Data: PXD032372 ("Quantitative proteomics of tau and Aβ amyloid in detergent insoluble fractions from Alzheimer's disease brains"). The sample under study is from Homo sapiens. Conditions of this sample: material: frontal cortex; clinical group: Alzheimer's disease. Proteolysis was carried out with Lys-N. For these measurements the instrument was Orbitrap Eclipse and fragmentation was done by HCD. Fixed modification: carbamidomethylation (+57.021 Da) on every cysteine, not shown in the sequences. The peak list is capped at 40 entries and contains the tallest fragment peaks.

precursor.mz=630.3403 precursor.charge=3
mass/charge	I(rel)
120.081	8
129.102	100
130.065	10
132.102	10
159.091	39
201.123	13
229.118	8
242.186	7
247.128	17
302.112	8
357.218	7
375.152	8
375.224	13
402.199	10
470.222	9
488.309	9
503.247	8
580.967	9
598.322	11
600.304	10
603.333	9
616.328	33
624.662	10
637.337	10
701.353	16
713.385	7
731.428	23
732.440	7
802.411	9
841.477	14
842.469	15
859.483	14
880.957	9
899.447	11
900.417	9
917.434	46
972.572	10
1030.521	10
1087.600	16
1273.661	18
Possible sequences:
* KSADTLWDIQKDLKDL	99%
Formula: C84H137N21O28 | Calculated mass: 1887.9942 Da | Backbone bonds with an ion: 13 of 15 | From protein: L-lactate dehydrogenase B chain (LDHB, P07195) | Position in protein: 319-334 | Protein's organism: Homo sapiens | Neutral mass: 1887.999 Da | Residues the ladder does not order: S2-D4
Fragment ions: 132.102: y1 | 159.091: immonium W | 229.118: y2-18 | 242.186: int(LK) | 247.128: y2 | 302.112: int(WD) | 375.152: int(SADT) | 375.224: y3 | 402.199: b4 | 488.309: y4 | 503.247: b5 | 598.322: b6-18 | 603.333: y5 | 616.328: b6 | 624.662: precursor-17^3 | 637.337: y10^2 | 701.353: b12^2 | 731.428: y6 | 802.411: b7 | 841.477: y7-18 | 842.469: y7-17 | 859.483: y7 | 880.957: y15^2 | 900.417: b8-17 | 917.434: b8 | 972.572: y8 | 1030.521: b9 | 1087.600: y9